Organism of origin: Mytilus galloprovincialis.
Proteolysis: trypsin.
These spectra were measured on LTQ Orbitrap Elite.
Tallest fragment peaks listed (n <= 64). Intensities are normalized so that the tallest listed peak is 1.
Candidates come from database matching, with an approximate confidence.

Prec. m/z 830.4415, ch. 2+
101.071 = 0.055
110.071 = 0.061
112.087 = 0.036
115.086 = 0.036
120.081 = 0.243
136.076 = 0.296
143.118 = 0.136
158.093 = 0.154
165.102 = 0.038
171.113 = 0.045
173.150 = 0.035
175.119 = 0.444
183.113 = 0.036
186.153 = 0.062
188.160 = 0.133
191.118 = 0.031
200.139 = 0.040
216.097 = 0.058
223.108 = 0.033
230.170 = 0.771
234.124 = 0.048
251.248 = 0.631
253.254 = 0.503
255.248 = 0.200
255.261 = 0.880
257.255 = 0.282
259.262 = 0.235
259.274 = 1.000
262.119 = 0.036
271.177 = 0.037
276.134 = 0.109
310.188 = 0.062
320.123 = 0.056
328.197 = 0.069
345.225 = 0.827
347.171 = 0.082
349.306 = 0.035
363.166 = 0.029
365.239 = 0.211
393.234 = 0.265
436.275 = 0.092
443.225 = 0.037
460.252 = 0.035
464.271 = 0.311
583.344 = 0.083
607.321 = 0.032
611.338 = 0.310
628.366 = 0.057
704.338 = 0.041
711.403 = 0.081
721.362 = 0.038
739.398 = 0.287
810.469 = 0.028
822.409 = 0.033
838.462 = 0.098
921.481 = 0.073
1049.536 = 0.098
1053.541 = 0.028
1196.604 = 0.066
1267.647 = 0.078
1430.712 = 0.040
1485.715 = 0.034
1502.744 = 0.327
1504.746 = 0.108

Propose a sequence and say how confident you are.
1. (tmt)-YAFQVTNFDGLR	0.99

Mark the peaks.
imm(Q)	101.071
imm(R-NH3)	112.087
imm(F)	120.081
imm(Y)	136.076
y1-NH3+	158.093
y1+	175.119
intact tag	230.170
y2-NH3+	271.177
internal FDG	320.123
y3-NH3+	328.197
y3+	345.225
internal AFQ	347.171
internal TNF	363.166
a1+	365.239
b1+	393.234
a2+	436.275
y4-NH3+	443.225
y4+	460.252
b2+	464.271
a3+	583.344
y5+	607.321
b3+	611.338
y6-NH3+	704.338
a4+	711.403
y6+	721.362
b4+	739.398
a5+	810.469
y7+	822.409
b5+	838.462
y8+	921.481
y9+	1049.536
y10+	1196.604
y11+	1267.647

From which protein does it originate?
VWFA domain-containing protein (MGAL_10B020814, A0A8B6CPW3), residues 460 to 471.